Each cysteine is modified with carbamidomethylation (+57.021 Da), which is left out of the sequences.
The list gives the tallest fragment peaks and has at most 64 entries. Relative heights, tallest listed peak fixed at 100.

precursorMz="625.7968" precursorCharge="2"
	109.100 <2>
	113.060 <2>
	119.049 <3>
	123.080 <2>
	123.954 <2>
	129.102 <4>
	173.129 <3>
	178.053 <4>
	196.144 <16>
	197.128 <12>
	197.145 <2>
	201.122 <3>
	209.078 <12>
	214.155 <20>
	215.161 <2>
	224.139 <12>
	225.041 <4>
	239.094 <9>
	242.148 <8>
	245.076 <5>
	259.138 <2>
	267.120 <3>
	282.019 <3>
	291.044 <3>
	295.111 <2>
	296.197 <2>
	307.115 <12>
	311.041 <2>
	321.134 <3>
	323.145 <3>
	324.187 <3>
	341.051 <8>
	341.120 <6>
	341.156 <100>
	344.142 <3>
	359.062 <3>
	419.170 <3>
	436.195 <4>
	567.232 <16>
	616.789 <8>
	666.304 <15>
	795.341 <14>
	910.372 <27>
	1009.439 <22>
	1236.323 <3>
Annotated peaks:
* 214.16 = a2
* 224.14 = b2-H2O
* 242.15 = b2
* 259.14 = y2-NH3
* 324.19 = b3-NH3
* 344.14 = internal VDE
* 419.17 = y3-NH3
* 436.20 = y3
* 567.23 = y4
* 616.79 = p-H2O 2+
* 666.30 = y5
* 795.34 = y6
* 910.37 = y7
* 1009.44 = y8
Likeliest peptide: QLVDEVMCTR, very strong
PTMs: only the fixed ones; Formula: C50H87N15O18S2; Precursor error: -0.4 ppm; Matched intensity: 39%; Protein's organism: Homo sapiens; Neutral mass: 1249.579 Da; Order taken from the database: Q1-L2, C8-R10

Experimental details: The sample under study is from Homo sapiens. Sample details: material: ejaculated spermatozoa. Proteolysis was carried out with trypsin. Fragmentation: HCD.